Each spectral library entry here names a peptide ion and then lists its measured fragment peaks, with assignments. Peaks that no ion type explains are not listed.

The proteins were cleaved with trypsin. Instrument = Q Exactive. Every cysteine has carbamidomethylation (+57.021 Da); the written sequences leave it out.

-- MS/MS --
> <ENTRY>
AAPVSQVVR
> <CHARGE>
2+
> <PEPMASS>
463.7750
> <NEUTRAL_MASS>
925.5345
[70.065:489] "Imm-P"
[72.082:141] "Imm-V"
[84.045:28] "Imm-Q-NH3"
[115.087:85] "a2+"
[175.119:67] "y1+"
[240.135:16] "b3+"
[315.166:44] "int(VSQ)"
[373.256:36] "y3+"
[501.315:51] "y4+"
[571.321:19] "y5-NH3+"
[588.347:999] "y5+"
[687.415:332] "y6+"
[784.467:473] "y7+"
Estimated confidence: confident

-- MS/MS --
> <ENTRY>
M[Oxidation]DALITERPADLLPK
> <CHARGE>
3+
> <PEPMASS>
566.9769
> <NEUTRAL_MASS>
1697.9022
[129.103:388] "y1-H2O+"
[130.087:192] "y1-NH3+"
[147.113:364] "y1+"
[199.072:89] "b2-CH4SO+"
[226.155:236] "y2-H2O+"
[244.166:999] "y2+"
[263.070:275] "b2+"
[270.108:115] "b3-CH4SO+"
[300.155:84] "int(DAL)"
[334.107:283] "b3+"
[383.193:65] "b4-CH4SO+"
[470.334:80] "y4+"
[1139.639:265] "y10+"
[1252.726:278] "y11+"
[1365.807:116] "y12+"
[1436.851:81] "y13+"
Estimated confidence: confident

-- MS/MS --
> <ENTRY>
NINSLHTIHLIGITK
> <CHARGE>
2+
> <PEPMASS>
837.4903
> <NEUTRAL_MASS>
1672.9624
[129.101:186] "y1-H2O+"
[130.086:50] "y1-NH3+"
[147.113:234] "y1+"
[199.181:89] "int(LI-CO)"
[200.140:514] "a2+"
[227.176:65] "int(LI)"
[228.134:337] "b2+"
[230.151:61] "y2-H2O+"
[248.161:352] "y2+"
[251.151:124] "int(LH)"
[342.178:63] "b3+"
[411.200:154] "b4-H2O+"
[418.267:509] "y4+"
[429.210:72] "b4+"
[524.283:74] "b5-H2O+"
[531.351:91] "y5+"
[557.839:55] "y10-H2O++"
[572.318:211] "b10++"
[644.434:49] "y6+"
[657.369:291] "b12++"
[679.353:83] "b6+"
[723.927:59] "y13++"
[780.400:167] "b7+"
[781.494:223] "y7+"
[828.486:79] "precursor-H2O++"
[875.471:165] "b8-H2O+"
[893.484:132] "b8+"
[894.577:145] "y8+"
[995.628:441] "y9+"
[1030.547:999] "b9+"
[1132.686:669] "y10+"
[1143.639:86] "b10+"
[1256.708:123] "b11+"
[1313.729:101] "b12+"
[1446.842:173] "y13+"
Estimated confidence: confident